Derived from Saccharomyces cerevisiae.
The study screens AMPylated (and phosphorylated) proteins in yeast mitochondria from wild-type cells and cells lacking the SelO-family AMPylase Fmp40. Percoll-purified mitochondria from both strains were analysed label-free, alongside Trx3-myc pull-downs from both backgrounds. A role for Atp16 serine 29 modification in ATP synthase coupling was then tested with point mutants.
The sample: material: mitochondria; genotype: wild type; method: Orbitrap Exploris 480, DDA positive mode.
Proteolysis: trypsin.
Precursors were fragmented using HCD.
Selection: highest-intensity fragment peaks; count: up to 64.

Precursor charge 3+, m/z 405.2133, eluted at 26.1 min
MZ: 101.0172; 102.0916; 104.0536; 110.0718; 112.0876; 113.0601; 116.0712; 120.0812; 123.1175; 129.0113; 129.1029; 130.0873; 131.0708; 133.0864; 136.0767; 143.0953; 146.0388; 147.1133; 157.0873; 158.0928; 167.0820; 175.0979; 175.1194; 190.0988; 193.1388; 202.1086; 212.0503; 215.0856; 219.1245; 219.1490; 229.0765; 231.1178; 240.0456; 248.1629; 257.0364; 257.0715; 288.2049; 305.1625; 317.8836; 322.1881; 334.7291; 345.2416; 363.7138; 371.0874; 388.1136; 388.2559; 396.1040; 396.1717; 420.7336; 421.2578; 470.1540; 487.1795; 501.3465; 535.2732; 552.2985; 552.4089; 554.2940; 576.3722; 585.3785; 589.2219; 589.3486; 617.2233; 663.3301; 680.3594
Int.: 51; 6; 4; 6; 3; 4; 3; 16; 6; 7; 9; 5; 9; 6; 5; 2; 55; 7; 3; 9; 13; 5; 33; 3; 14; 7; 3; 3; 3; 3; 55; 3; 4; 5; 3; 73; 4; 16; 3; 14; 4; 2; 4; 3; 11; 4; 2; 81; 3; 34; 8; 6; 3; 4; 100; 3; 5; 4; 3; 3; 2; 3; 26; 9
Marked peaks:
104.05	immonium M
110.07	immonium H
116.07	y2-NH3++
129.10	y1-H2O
130.09	y1-NH3
147.11	y1
248.16	y2
363.71	y6++
420.73	y7++
589.35	y5
Sequence: EMLNHN[Deamidated]LITK
Probability: 40%